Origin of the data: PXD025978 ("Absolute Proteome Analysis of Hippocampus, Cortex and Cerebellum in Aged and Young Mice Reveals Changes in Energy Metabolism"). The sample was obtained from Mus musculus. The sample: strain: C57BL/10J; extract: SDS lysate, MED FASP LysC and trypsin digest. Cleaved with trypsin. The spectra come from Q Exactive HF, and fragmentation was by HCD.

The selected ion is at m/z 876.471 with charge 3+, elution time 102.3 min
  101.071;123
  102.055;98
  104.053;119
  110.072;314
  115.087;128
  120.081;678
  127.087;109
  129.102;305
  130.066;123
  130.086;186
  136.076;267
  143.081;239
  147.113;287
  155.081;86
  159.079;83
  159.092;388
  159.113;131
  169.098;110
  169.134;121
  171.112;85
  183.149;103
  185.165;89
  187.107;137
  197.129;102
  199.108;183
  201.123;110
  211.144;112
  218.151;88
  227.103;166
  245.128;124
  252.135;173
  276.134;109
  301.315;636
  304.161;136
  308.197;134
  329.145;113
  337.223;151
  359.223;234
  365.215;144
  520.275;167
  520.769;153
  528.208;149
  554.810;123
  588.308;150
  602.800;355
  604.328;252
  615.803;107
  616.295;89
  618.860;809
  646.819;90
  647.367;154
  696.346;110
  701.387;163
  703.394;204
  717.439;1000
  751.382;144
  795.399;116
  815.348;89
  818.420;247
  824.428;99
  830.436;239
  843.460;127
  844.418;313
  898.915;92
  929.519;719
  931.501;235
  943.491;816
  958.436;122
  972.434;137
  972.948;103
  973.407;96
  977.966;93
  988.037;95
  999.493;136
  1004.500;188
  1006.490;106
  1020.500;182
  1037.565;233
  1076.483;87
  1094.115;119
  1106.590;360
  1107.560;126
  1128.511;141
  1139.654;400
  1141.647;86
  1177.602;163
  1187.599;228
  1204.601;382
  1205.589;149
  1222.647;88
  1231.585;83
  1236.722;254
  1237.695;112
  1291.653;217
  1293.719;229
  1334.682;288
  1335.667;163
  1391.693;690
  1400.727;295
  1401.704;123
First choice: VSVTARDDVPFFGPPLPDPAVFRK
Assignment confidence: 99%
Lower-ranked matches: none close
Chemical formula: C123H187N31O33; Calculated monoisotopic mass: 2626.3908 Da; Backbone bonds with an ion: 12 of 23; From protein: Rap1 GTPase-activating protein 1 (Rap1gap, A2ALS5); Precursor neutral mass: 2626.391 Da
Ions assigned: immonium F (120.081), y1-H2O (129.102), y1-NH3 (130.086), y1 (147.113), a2 (159.113), b2-H2O (169.098), b2 (187.107), internal-GPP (252.135), internal-PPL (308.197), y6++ (359.223), internal-GPPL (365.215), internal-PPLPD (520.275), b10++ (520.769), y11++ (618.860), y12++ (647.367), b13++ (696.346), y6 (717.439), b8 (844.418), y8 (929.519), b9 (943.491), b19++ (1004.500), y10 (1139.654), b11 (1187.599), y11 (1236.722), y12 (1293.719), b12 (1334.682), b13 (1391.693)